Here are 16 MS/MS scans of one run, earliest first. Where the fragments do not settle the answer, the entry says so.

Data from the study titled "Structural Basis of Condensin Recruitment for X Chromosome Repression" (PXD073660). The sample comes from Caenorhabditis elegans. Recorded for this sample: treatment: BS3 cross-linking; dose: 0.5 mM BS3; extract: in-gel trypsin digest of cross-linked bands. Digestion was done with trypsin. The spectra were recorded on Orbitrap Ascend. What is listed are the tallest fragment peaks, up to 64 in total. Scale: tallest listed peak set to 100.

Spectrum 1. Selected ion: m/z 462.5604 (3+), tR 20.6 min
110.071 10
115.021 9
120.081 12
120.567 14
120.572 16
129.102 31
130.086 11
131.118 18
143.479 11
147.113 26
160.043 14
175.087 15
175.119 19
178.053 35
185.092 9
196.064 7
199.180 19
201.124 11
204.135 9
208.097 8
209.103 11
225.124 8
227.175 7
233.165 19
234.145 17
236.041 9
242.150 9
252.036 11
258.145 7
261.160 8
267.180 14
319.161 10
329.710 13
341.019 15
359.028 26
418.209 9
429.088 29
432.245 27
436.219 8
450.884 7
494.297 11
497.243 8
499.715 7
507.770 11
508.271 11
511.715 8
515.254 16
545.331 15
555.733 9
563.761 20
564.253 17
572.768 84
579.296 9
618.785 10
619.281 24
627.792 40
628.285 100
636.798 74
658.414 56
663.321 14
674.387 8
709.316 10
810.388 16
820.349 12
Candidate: LQDNWRHW[+15.9949]SK [moderate]
Fragment annotation: 110.071 [imm(H)] | 129.102 [y1-H2O] | 130.086 [y1-NH3] | 147.113 [y1] | 225.124 [b2-NH3] | 234.145 [y2] | 242.150 [b2] | 418.209 [y3-H2O] | 436.219 [y3] | 515.254 [y7(2+)] | 563.761 [y8-H2O(2+)] | 564.253 [y8-NH3(2+)] | 572.768 [y8(2+)] | 627.792 [y9-H2O(2+)] | 628.285 [y9-NH3(2+)] | 636.798 [y9(2+)]

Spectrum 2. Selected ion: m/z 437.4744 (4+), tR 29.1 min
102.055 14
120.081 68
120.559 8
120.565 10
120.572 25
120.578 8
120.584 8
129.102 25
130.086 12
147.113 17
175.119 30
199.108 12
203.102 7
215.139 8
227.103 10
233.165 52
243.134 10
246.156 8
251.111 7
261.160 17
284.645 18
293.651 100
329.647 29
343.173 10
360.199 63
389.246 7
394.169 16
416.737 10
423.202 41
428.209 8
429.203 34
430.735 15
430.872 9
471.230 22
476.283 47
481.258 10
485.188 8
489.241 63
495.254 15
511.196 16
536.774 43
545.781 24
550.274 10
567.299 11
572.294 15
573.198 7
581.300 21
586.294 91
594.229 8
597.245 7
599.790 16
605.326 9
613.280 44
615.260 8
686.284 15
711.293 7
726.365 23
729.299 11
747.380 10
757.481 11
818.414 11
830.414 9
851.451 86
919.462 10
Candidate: REK[+57.0215]FEIETAPENAR [very low] / RE[+57.0215]KFEIETAPENAR [very low] / [+57.0215]-REKFEIETAPENAR [very low] / REKFE[+57.0215]IETAPENAR [very low]
Too few site-determining ions to place the modification firmly.
Fragment annotation, taking the likeliest candidate: 102.055 [imm(E)] | 120.081 [imm(F)] | 175.119 [y1] | 199.108 [int(PE-CO)] | 215.139 [int(EI-CO)] | 227.103 [int(PE)] | 243.134 [int(EI)] | 246.156 [y2] | 284.645 [y5-H2O(2+)] | 293.651 [y5(2+)] | 343.173 [y3-NH3] | 360.199 [y3] | 430.735 [b6(2+)] | 471.230 [y4-H2O] | 489.241 [y4] | 495.254 [b7(2+)] | 536.774 [b8-H2O(2+)] | 545.781 [b8(2+)] | 572.294 [b9-H2O(2+)] | 581.300 [b9(2+)] | 586.294 [y5] | 747.380 [b5]

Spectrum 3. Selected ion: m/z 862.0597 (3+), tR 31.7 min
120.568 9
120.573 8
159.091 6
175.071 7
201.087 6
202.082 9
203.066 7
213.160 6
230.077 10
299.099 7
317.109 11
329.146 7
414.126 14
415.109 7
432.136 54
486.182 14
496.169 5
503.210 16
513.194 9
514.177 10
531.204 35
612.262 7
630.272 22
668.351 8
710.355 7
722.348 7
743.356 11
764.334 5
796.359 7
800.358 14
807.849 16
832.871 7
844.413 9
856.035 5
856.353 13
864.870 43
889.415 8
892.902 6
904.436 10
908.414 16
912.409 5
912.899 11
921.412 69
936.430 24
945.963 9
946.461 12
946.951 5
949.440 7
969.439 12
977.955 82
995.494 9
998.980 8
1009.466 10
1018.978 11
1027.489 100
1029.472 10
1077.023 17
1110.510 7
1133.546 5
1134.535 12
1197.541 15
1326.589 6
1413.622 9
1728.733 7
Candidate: DSNDVVILNSNSESTTGEENK[+57.0215]M[+15.9949]K [low] / DSNDVVILNSNSESTTGEE[+57.0215]NKM[+15.9949]K [very low]
Too few site-determining ions to place the modification firmly.
Fragment annotation, taking the likeliest candidate: 175.071 [a2] | 202.082 [int(SN)] | 203.066 [b2] | 213.160 [int(VI)] | 230.077 [int(ND)] | 299.099 [b3-H2O] | 317.109 [b3] | 329.146 [int(NDV)] | 414.126 [b4-H2O] | 415.109 [b4-NH3] | 432.136 [b4] | 503.210 [a5] | 513.194 [b5-H2O] | 514.177 [b5-NH3] | 531.204 [b5] | 612.262 [b6-H2O] | 630.272 [b6] | 722.348 [y5] | 743.356 [b7] | 764.334 [y13(2+)] | 807.849 [y14(2+)] | 832.871 [y15-CH4SO(2+)] | 844.413 [y7-CH4SO] | 856.353 [y15-NH3(2+)] | 864.870 [y15(2+)] | 889.415 [y16-CH4SO(2+)] | 908.414 [y7] | 912.409 [y16-H2O(2+)] | 912.899 [y16-NH3(2+)] | 921.412 [y16(2+)] | 969.439 [y17-NH3(2+)] | 977.955 [y17(2+)] | 995.494 [y18-CH4SO(2+)] | 1009.466 [y8] | 1018.978 [y18-NH3(2+)] | 1027.489 [y18(2+)] | 1077.023 [y19(2+)] | 1110.510 [y9] | 1133.546 [y10-CH4SO] | 1134.535 [y20(2+)] | 1197.541 [y10] | 1326.589 [y11] | 1413.622 [y12] | 1728.733 [y15]

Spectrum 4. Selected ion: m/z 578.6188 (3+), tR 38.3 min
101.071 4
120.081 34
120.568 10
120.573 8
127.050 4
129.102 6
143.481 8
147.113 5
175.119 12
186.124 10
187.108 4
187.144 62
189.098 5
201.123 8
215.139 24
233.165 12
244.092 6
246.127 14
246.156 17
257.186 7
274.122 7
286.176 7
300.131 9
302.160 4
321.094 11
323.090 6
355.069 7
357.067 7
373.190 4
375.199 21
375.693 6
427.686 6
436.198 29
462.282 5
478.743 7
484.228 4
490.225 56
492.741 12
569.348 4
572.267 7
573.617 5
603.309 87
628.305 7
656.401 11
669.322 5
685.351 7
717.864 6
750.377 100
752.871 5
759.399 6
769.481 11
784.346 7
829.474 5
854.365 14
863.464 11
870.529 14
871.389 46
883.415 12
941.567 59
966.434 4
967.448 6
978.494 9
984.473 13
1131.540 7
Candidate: [+57.0215]-NQKAEQDLFIDEAR [low]
Fragment annotation: 101.071 [imm(Q)] | 120.081 [imm(F)] | 175.119 [y1] | 244.092 [int(QD)] | 246.156 [y2] | 300.131 [b2] | 302.160 [y5(2+)] | 375.199 [y3] | 375.693 [y6(2+)] | 427.686 [b7-NH3(2+)] | 436.198 [b7(2+)] | 484.228 [b8-NH3(2+)] | 490.225 [y4] | 492.741 [b8(2+)] | 603.309 [y5] | 628.305 [b5] | 717.864 [y12(2+)] | 750.377 [y6] | 854.365 [b7-NH3] | 863.464 [y7] | 871.389 [b7] | 967.448 [b8-NH3] | 978.494 [y8] | 984.473 [b8] | 1131.540 [b9]

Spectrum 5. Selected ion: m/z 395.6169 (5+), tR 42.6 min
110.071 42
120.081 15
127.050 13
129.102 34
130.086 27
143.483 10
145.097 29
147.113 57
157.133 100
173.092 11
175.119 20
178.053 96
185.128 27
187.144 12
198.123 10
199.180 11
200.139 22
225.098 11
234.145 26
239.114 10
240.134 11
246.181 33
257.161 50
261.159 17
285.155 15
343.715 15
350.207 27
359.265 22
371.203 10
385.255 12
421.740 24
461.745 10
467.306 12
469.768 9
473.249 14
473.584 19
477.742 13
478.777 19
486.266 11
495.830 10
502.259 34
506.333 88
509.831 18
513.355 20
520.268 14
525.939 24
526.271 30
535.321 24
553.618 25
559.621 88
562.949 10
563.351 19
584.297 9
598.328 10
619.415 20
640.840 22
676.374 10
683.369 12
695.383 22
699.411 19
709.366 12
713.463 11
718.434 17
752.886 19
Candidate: LALTASHINQMVPNIHSK [moderate]
Fragment annotation: 110.071 [imm(H)] | 129.102 [y1-H2O] | 130.086 [y1-NH3] | 147.113 [y1] | 157.133 [a2] | 185.128 [b2] | 234.145 [y2] | 371.203 [y3] | 473.249 [y12(3+)] | 473.584 [y12(3+) iso1] | 502.259 [y13(3+)] | 525.939 [y14(3+)] | 526.271 [y14(3+) iso1] | 559.621 [y15(3+)] | 584.297 [y10(2+)] | 598.328 [y5] | 640.840 [y11(2+)] | 676.374 [b7-H2O] | 695.383 [y6] | 709.366 [y12(2+)] | 752.886 [y13(2+)]

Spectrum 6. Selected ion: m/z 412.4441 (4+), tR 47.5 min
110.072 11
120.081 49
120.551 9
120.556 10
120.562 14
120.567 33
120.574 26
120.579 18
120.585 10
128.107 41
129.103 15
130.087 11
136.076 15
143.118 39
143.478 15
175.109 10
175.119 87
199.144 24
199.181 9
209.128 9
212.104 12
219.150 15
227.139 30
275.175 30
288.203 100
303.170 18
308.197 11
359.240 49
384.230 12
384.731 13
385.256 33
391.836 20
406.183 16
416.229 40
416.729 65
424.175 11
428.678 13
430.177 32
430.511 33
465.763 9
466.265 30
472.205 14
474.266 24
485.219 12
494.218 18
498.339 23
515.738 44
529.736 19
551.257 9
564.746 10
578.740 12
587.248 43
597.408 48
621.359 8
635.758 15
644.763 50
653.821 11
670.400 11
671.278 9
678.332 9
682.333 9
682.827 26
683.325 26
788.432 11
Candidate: unknown

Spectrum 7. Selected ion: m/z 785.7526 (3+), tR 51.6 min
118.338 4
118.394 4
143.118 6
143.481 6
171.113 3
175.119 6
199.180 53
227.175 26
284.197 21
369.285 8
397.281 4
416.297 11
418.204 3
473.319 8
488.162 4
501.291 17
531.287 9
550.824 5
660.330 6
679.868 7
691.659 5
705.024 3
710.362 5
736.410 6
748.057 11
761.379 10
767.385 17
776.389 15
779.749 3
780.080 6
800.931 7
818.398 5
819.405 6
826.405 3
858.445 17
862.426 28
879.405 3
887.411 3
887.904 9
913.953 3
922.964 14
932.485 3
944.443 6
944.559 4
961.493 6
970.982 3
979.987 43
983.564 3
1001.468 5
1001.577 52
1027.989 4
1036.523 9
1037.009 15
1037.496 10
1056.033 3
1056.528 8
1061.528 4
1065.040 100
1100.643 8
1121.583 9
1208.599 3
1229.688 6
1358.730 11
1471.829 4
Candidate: ILGLNEDEIEEVPSK[+57.0215]TDLRK [low] / ILGLNEDEIEEVPSKTD[+57.0215]LRK [very low]
Too few site-determining ions to place the modification firmly.
Fragment annotation, taking the likeliest candidate: 143.118 [int(LG-CO)] | 171.113 [int(LG)] | 199.180 [a2] | 227.175 [b2] | 284.197 [b3] | 369.285 [a4] | 397.281 [b4] | 416.297 [y3] | 488.162 [int(NEDE)] | 501.291 [y8(2+)] | 550.824 [y9(2+)] | 679.868 [y11(2+)] | 710.362 [y18(3+)] | 736.410 [y12(2+)] | 748.057 [y19(3+)] | 779.749 [prec-H2O(3+)] | 780.080 [prec-NH3(3+)] | 800.931 [y13(2+)] | 858.445 [y14(2+)] | 913.953 [y15-H2O(2+)] | 922.964 [y15(2+)] | 970.982 [y16-H2O(2+)] | 979.987 [y16(2+)] | 983.564 [y8-H2O] | 1001.577 [y8] | 1036.523 [y17(2+)] | 1056.033 [y18-H2O(2+)] | 1056.528 [y18-NH3(2+)] | 1065.040 [y18(2+)] | 1100.643 [y9] | 1121.583 [y19(2+)] | 1229.688 [y10] | 1358.730 [y11]

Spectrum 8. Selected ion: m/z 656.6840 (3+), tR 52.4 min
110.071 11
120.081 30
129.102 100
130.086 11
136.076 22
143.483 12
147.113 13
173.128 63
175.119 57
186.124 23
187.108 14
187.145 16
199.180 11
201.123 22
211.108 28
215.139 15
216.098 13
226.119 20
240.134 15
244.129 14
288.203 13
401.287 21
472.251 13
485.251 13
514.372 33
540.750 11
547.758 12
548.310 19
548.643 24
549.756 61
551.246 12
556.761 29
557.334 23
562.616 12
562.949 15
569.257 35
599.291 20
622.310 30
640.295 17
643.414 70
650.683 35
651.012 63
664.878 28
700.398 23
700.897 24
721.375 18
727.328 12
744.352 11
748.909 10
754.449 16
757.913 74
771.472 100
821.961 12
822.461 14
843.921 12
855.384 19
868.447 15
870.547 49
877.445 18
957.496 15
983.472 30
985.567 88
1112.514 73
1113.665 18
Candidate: ID[-18.0106]DKDASQKDVQELLLR [moderate] / IDD[-18.0106]KDASQKDVQELLLR [very low]
Too few site-determining ions to place the modification firmly.
Species: Caenorhabditis elegans
Fragment annotation, taking the likeliest candidate: 175.119 [y1] | 211.108 [b2] | 216.098 [int(SQ)] | 244.129 [int(DK)] | 288.203 [y2] | 401.287 [y3] | 514.372 [y4] | 540.750 [b10-H2O(2+)] | 548.310 [y14(3+)] | 548.643 [y14(3+) iso1] | 549.756 [b10(2+)] | 551.246 [b5-H2O] | 557.334 [y9(2+)] | 569.257 [b5] | 599.291 [b11(2+)] | 640.295 [b6] | 643.414 [y5] | 650.683 [prec-H2O(3+)] | 651.012 [prec-NH3(3+)] | 664.878 [y11(2+)] | 700.398 [y12(2+)] | 700.897 [y12(2+) iso1] | 727.328 [b7] | 748.909 [y13-H2O(2+)] | 754.449 [y6-NH3] | 757.913 [y13(2+)] | 771.472 [y6] | 821.961 [y14(2+)] | 822.461 [y14(2+) iso1] | 855.384 [b8] | 870.547 [y7] | 983.472 [b9] | 985.567 [y8] | 1113.665 [y9]

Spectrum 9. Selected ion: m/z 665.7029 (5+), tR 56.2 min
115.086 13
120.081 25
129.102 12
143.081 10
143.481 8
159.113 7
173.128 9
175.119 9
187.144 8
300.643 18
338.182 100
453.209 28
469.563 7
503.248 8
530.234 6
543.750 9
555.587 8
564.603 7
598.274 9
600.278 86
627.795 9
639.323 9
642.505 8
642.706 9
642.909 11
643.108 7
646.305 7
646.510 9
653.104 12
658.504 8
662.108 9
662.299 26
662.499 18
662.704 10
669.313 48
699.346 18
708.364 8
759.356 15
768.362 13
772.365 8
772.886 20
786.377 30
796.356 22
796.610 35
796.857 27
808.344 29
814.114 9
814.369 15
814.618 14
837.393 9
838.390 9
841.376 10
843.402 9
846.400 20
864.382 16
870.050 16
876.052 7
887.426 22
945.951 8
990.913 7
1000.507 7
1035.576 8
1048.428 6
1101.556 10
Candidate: AADDRNETGRPAT[+79.9663]PTM[+15.9949]EADKTLTSVFDYR [high]
Modified residues: phosphorylation on T13 and oxidation on M16
Species: Caenorhabditis elegans
Residues the ladder does not order: D3-R10, P11-A12, T13-T15
Fragment annotation: 115.086 [a2] | 120.081 [imm(F)] | 143.081 [b2] | 175.119 [y1] | 300.643 [y4(2+)] | 338.182 [y2] | 453.209 [y3] | 543.750 [b10(2+)] | 564.603 [y14(3+)] | 600.278 [y4] | 627.795 [b12(2+)] | 662.299 [prec-NH3(5+)] | 662.499 [prec-NH3(5+) iso1] | 662.704 [prec-NH3(5+) iso2] | 669.313 [b13-H3PO4(2+)] | 699.346 [y5] | 708.364 [y12(2+)] | 768.362 [y6-H2O] | 772.886 [y13(2+)] | 786.377 [y6] | 808.344 [b15-H2O(2+)] | 837.393 [y14-H2O(2+)] | 846.400 [y14(2+)] | 876.052 [b24(3+)] | 887.426 [y7] | 990.913 [b18(2+)] | 1000.507 [y8] | 1048.428 [b19(2+)] | 1101.556 [y9]

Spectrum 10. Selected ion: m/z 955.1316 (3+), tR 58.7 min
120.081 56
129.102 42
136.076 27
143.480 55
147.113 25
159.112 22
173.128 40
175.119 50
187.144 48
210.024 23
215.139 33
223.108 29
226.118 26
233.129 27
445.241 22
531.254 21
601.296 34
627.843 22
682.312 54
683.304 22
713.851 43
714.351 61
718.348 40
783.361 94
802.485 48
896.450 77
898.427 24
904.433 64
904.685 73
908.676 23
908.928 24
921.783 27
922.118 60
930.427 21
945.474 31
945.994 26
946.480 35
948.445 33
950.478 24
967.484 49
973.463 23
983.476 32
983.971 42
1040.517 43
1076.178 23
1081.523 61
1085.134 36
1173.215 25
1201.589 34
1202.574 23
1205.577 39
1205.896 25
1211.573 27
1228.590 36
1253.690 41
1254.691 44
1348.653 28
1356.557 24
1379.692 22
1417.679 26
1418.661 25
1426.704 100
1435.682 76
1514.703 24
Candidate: SYQKHTDILDFSPTFNAITGYNGSGK picked at isotope +2 [high]
Modified residues: none
Species: Caenorhabditis elegans
Residues the ladder does not order: S1-I8, L9-D10, P13-T14, G20-G25
Fragment annotation: 120.081 [imm(F)] | 129.102 [y1-H2O] | 136.076 [imm(Y)] | 147.113 [y1] | 187.144 [int(IT-CO)] | 215.139 [int(IT)] | 223.108 [a2] | 531.254 [int(PTFNA)] | 601.296 [b10(2+)] | 682.312 [y7] | 713.851 [y14(2+)] | 714.351 [y14(2+) iso1] | 718.348 [b12(2+)] | 783.361 [y8] | 896.450 [y9] | 945.474 [a8] | 946.480 [a8 iso1] | 948.445 [prec-H2O(3+)] | 967.484 [y10] | 973.463 [b8] | 983.476 [b17(2+)] | 983.971 [b17(2+) iso1] | 1081.523 [y11] | 1201.589 [b10] | 1211.573 [y12-NH3] | 1228.590 [y12] | 1348.653 [b11] | 1417.679 [b12-H2O] | 1418.661 [b12-NH3] | 1426.704 [y14] | 1435.682 [b12] | 1514.703 [b13-H2O]

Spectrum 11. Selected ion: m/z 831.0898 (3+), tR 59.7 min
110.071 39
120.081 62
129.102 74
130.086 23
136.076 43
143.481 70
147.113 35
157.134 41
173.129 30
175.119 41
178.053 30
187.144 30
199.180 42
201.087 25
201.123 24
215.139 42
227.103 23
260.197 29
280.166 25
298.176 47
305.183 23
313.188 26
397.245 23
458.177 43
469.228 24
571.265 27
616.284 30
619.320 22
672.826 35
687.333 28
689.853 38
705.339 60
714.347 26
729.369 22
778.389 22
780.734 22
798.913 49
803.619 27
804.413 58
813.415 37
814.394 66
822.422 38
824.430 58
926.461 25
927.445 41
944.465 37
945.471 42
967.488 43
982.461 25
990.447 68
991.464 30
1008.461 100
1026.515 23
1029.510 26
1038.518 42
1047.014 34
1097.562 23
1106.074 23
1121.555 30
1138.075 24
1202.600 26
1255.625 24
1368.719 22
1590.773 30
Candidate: ITTVLN[+0.9840]MKPEEILGM[+15.9949]VEEAAGTK [low] / ITTVLNMKPEEILGM[+15.9949]VEEAAGTK picked at isotope +1 [very low]
The extra dalton could be deamidation or an isotope peak.
Fragment annotation, taking the likeliest candidate: 129.102 [y1-H2O] | 130.086 [y1-NH3] | 147.113 [y1] | 187.144 [a2] | 215.139 [b2] | 298.176 [b3-H2O] | 305.183 [y3] | 397.245 [b4-H2O] | 469.228 [int(PEEI)] | 687.333 [y7-H2O] | 705.339 [y7] | 804.413 [y8] | 944.465 [y10-CH4SO] | 945.471 [y10-CH4SO iso1] | 982.461 [y18(2+)] | 990.447 [y10-H2O] | 1008.461 [y10] | 1121.555 [y11]

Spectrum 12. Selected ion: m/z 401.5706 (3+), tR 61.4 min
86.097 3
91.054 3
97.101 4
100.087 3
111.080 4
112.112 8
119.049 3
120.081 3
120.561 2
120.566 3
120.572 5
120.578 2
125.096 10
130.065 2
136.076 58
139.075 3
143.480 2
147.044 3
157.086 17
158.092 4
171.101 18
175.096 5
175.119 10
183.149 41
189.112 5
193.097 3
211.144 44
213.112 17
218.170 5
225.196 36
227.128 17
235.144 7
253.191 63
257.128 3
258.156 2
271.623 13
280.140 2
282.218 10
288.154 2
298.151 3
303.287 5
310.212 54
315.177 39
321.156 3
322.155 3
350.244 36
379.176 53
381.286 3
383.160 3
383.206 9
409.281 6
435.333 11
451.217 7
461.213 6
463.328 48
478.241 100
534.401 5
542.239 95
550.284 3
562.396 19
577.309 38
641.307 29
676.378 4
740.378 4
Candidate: [+26.0157]-LLPIVVYGM[+15.9949]R [high]
Modified residues: an acetaldehyde adduct on the N-terminus and oxidation on M9
Species: Caenorhabditis elegans
Residues the ladder does not order: L1-L2
Fragment annotation: 86.097 [imm(L/I)] | 112.112 [a1] | 136.076 [imm(Y)] | 158.092 [y1-NH3] | 175.119 [y1] | 183.149 [int(LP-CO)] | 211.144 [int(LP)] | 225.196 [a2] | 253.191 [b2] | 258.156 [y2-CH4SO] | 271.623 [y4(2+)] | 310.212 [int(PIV)] | 315.177 [y3-CH4SO] | 321.156 [y5(2+)] | 322.155 [y2] | 350.244 [b3] | 379.176 [y3] | 409.281 [int(PIVV)] | 435.333 [a4] | 463.328 [b4] | 478.241 [y4-CH4SO] | 534.401 [a5] | 542.239 [y4] | 562.396 [b5] | 577.309 [y5-CH4SO] | 641.307 [y5] | 676.378 [y6-CH4SO] | 740.378 [y6]

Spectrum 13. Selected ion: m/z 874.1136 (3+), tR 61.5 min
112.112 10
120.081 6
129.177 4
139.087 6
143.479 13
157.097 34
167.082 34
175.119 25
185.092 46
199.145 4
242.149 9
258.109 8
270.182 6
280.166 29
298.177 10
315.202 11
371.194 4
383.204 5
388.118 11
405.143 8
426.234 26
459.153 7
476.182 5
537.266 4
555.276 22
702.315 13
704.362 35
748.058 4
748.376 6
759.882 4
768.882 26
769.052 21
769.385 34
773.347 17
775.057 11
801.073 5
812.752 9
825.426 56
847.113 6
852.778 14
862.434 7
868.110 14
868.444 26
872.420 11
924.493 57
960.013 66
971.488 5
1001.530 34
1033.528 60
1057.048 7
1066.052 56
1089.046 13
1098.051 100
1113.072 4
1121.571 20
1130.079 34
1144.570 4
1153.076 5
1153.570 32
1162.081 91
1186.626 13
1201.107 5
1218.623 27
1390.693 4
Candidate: [+26.0157]-ASIQEM[+15.9949]AVVLEGAQC[+57.0215]IIGYRVDR [high]
Modified residues: an acetaldehyde adduct on the N-terminus, oxidation on M6 and carbamidomethylation on C15
Species: Caenorhabditis elegans
Residues the ladder does not order: A1-S2, G12-I17, G18-D22
Fragment annotation: 157.097 [a2] | 167.082 [b2-H2O] | 175.119 [y1] | 185.092 [b2] | 199.145 [int(VV)] | 242.149 [int(IQ)] | 258.109 [int(QE)] | 270.182 [a3] | 280.166 [b3-H2O] | 298.177 [b3] | 371.194 [int(IQE)] | 383.204 [y6(2+)] | 405.143 [int(QEM[+15.9949])] | 426.234 [b4] | 476.182 [int(QEM[+15.9949]A)] | 537.266 [b5-H2O] | 555.276 [b5] | 702.315 [b6] | 704.362 [y12(2+)] | 748.376 [y6-NH3] | 759.882 [y13-H2O(2+)] | 768.882 [y13(2+)] | 769.385 [y13(2+) iso1] | 773.347 [b7] | 775.057 [y20(3+)] | 812.752 [y21(3+)] | 825.426 [y14(2+)] | 852.778 [prec-CH4SO(3+)] | 868.110 [prec-H2O(3+)] | 868.444 [prec-NH3(3+)] | 872.420 [b8] | 924.493 [y16(2+)] | 960.013 [y17(2+)] | 971.488 [b9] | 1001.530 [y18-CH4SO(2+)] | 1033.528 [y18(2+)] | 1066.052 [y19-CH4SO(2+)] | 1089.046 [y19-H2O(2+)] | 1098.051 [y19(2+)] | 1130.079 [y20-CH4SO(2+)] | 1153.076 [y20-H2O(2+)] | 1153.570 [y20-NH3(2+)] | 1162.081 [y20(2+)] | 1186.626 [y21-CH4SO(2+)] | 1218.623 [y21(2+)] | 1390.693 [y12-NH3]

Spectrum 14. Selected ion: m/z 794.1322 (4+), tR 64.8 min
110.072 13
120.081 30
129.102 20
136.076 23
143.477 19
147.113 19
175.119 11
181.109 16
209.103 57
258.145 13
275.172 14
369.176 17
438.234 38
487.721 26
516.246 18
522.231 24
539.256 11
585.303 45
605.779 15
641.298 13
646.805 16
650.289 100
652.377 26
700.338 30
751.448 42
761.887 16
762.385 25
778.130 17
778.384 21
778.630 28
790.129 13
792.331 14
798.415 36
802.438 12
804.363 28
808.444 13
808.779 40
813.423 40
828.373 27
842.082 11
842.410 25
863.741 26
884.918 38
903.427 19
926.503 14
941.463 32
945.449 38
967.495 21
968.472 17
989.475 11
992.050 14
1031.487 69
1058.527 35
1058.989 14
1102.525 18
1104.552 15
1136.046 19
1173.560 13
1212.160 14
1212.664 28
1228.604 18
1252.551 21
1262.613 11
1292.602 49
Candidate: HAPTDQPGVDAYKQM[+15.9949]LISM[+31.9898]LMNVFYQK [low] / HAPTDQPGVDAYKQM[+15.9949]LISMLM[+31.9898]NVFYQK [very low]
Too few site-determining ions to place the modification firmly.
Species: Caenorhabditis elegans
Fragment annotation, taking the likeliest candidate: 110.072 [imm(H)] | 120.081 [imm(F)] | 129.102 [y1-H2O] | 136.076 [imm(Y)] | 147.113 [y1] | 181.109 [a2] | 209.103 [b2] | 258.145 [y2-NH3] | 275.172 [y2] | 369.176 [int(PGVD)] | 438.234 [y3] | 522.231 [b5] | 585.303 [y4] | 646.805 [y10(2+)] | 650.289 [b6] | 778.130 [prec-CH4SO(4+)] | 778.384 [prec-CH4SO(4+) iso1] | 778.630 [prec-CH4SO(4+) iso2] | 798.415 [y6] | 804.363 [b8] | 828.373 [b15(2+)] | 842.082 [y21(3+)] | 842.410 [y21(3+) iso1] | 863.741 [b23(3+)] | 884.918 [b16(2+)] | 903.427 [b9] | 941.463 [b17(2+)] | 1136.046 [y18(2+)] | 1252.551 [b12] | 1262.613 [y21(2+)] | 1292.602 [y10]

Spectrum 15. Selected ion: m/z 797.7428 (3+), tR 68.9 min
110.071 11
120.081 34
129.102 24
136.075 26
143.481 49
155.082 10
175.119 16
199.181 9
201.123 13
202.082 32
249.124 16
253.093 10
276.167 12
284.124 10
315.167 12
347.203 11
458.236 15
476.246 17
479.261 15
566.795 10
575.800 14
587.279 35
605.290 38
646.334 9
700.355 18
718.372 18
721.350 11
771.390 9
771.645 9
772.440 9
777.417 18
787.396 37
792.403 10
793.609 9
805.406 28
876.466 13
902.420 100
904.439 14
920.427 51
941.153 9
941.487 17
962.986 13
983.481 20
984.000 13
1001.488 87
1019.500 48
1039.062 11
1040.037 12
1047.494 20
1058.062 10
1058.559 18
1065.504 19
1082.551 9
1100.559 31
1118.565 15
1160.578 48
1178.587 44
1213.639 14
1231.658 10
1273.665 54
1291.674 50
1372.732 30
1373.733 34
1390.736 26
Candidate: unknown

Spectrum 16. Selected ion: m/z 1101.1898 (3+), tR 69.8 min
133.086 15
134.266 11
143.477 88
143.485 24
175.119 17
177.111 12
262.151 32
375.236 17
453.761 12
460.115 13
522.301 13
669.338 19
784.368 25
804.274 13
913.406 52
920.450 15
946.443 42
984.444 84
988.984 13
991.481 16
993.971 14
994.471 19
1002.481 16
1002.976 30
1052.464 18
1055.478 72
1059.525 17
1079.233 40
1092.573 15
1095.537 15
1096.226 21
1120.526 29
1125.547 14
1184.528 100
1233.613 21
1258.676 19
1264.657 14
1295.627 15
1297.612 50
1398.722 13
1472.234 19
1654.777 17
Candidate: SM[+31.9898]C[+57.0215]SLVWRPSADILNELIEAAEDM[+15.9949]FISR [very low] / SMC[+57.0215]SLVW[+31.9898]RPSADILNELIEAAEDM[+15.9949]FISR [very low]
Too few site-determining ions to place the modification firmly.
Fragment annotation, taking the likeliest candidate: 175.119 [y1] | 262.151 [y2] | 375.236 [y3] | 522.301 [y4] | 669.338 [y5] | 784.368 [y6] | 913.406 [y7] | 920.450 [y8-CH4SO] | 946.443 [b16(2+)] | 984.444 [y8] | 988.984 [y17-H2O(2+)] | 991.481 [y9-CH4SO] | 993.971 [b17-H2O(2+)] | 994.471 [b17-NH3(2+)] | 1002.976 [b17(2+)] | 1052.464 [b8] | 1055.478 [y9] | 1059.525 [b18(2+)] | 1120.526 [y10-CH4SO] | 1125.547 [y20(2+)] | 1184.528 [y10] | 1233.613 [y11-CH4SO] | 1297.612 [y11]